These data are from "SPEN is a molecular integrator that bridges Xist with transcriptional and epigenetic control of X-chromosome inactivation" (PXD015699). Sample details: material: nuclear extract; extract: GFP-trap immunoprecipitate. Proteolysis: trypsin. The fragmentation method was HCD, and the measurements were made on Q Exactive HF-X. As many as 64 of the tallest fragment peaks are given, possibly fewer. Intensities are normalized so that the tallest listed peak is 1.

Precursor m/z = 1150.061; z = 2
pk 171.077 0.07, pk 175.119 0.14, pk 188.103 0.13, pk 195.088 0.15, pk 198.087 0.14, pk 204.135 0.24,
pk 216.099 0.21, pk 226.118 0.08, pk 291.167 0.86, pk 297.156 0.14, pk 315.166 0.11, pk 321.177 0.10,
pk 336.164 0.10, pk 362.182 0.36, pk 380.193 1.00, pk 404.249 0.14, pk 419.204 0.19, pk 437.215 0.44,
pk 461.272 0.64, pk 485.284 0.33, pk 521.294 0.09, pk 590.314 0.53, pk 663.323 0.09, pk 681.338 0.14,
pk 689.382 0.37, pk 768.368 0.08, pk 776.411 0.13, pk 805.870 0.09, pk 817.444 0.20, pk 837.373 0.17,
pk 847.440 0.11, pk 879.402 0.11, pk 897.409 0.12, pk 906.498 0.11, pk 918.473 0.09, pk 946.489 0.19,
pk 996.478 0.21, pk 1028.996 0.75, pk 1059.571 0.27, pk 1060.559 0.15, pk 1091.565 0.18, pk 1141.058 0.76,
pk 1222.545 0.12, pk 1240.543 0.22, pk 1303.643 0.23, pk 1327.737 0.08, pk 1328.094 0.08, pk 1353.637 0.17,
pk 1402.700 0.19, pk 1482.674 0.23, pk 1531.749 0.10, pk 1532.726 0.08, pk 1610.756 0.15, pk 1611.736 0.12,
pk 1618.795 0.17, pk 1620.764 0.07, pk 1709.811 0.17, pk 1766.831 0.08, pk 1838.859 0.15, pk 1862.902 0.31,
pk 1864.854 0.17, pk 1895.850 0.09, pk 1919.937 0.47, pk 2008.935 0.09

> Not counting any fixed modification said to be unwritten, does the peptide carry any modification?
No, nothing to report.

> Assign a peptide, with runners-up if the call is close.
ELHGPFSEVEDLEQVEGISGK
ID confidence: confident

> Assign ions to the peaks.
{"195.088": "internal HG", "204.135": "y2", "291.167": "y3", "315.166": "internal GISG", "362.182": "b3-18", "380.193": "b3", "404.249": "y4", "419.204": "b4-18", "437.215": "b4", "461.272": "y5", "590.314": "y6", "663.323": "b6-18", "681.338": "b6", "689.382": "y7", "768.368": "b7", "805.870": "b14^2+", "817.444": "y8", "879.402": "b8-18", "897.409": "b8", "946.489": "y9", "996.478": "b9", "1028.996": "y19^2+", "1059.571": "y10", "1141.058": "p-18^2+", "1222.545": "b11-18", "1240.543": "b11", "1303.643": "y12", "1353.637": "b12", "1402.700": "y13", "1482.674": "b13", "1531.749": "y14", "1610.756": "b14", "1618.795": "y15", "1709.811": "b15", "1838.859": "b16", "1862.902": "y17", "1895.850": "b17", "1919.937": "y18", "2008.935": "b18"}

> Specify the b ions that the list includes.
b3, b4, b6, b7, b8, b9, b11, b12, b13, b14, b15, b16, b17 and b18.

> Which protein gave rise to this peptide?
Kinesin-like protein KIF22 (Kif22, Q3V300), residues 618 to 638.

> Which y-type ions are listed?
y2, y3, y4, y5, y6, y7, y8, y9, y10, y12, y13, y14, y15, y17, y18 and y19.

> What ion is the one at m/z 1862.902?
You are looking at y17 at m/z 1862.902, which corresponds to the last 17 residues (PFSEVEDLEQVEGISGK), charge 1+.